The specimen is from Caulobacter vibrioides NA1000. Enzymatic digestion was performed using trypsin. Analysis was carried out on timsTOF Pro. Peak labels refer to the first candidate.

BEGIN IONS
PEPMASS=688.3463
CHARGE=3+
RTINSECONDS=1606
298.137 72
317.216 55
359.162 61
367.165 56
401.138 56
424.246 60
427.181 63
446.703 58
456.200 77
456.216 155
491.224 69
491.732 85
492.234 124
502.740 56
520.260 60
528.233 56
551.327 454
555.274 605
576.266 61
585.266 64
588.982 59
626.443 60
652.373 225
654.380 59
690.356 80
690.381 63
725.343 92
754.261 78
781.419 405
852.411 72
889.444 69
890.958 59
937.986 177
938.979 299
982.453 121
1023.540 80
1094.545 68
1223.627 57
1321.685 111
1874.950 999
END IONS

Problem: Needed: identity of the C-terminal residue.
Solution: Residue: lysine (K).

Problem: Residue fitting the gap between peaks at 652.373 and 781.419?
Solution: A gap of 129.046 fits glutamate (E), residue mass 129.043.

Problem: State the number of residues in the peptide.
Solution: 19 residues.

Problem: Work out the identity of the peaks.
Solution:
- y(3), 317.22
- y(5), 551.33
- y(6), 652.37
- y(7), 781.42
- y(9), 1023.54
- y(11), 1223.63
- y(16)²⁺, 889.44
- y(17), 1874.95
- y(17)²⁺, 937.99
- b(11)²⁺, 585.27
- b(7)-H2O, 725.34
- b(11)-H2O²⁺, 576.27
- internal PEA, 298.14
- internal PEAE, 427.18
- internal PDDKV, 555.27

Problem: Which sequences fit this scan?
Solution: STPDDKVPEAEIETPHVAK
Match confidence: 99%

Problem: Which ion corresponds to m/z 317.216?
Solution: m/z 317.216, ion y(3), the last 3 residues (VAK), charge 1+.

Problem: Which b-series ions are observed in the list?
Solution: b11.

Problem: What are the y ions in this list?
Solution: y3, y5, y6, y7, y9, y11, y16 and y17.

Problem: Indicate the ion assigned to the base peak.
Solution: The signal at m/z 1874.950 is annotated y(17): the last 17 residues (PDDKVPEAEIETPHVAK), charge 1+.